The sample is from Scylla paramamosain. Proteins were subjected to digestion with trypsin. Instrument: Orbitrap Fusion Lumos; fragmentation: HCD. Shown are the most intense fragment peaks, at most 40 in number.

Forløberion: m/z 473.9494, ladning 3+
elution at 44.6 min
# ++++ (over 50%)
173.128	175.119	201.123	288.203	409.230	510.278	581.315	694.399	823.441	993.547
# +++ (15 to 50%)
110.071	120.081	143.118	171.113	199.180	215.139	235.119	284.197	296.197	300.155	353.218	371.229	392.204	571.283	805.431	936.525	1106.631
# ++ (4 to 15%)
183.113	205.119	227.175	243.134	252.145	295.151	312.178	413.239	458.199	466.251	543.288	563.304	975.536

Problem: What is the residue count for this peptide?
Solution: It has 13 residues.

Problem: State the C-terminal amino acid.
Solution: That is arginine (R).

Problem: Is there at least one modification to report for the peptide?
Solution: The answer is no.

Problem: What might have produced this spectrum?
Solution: ISLIGIELATPHR [99%]

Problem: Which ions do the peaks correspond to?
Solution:
m/z 110.071: imm. H
m/z 143.118: internal IG-CO
m/z 171.113: internal IG
m/z 173.128: a2
m/z 175.119: y1
m/z 183.113: b2-H2O
m/z 199.180: internal LI-CO
m/z 201.123: b2
m/z 205.119: y3^2
m/z 215.139: internal IE-CO
m/z 227.175: internal LI
m/z 235.119: internal PH
m/z 243.134: internal IE
m/z 284.197: internal LIG
m/z 295.151: y2-NH3
m/z 296.197: b3-H2O
m/z 300.155: internal GIE
m/z 312.178: y2
m/z 371.229: internal SLIG
m/z 392.204: y3-NH3
m/z 409.230: y3
m/z 413.239: internal IGIE
m/z 510.278: y4
m/z 563.304: y5-H2O
m/z 581.315: y5
m/z 694.399: y6
m/z 805.431: y7-H2O
m/z 823.441: y7
m/z 936.525: y8
m/z 975.536: y9-H2O
m/z 993.547: y9
m/z 1106.631: y10

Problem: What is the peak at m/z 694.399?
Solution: That's y6 at m/z 694.399, in other words the last 6 residues (LATPHR), charge 1+.

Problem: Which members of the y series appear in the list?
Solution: y1, y2, y3, y4, y5, y6, y7, y8, y9 and y10.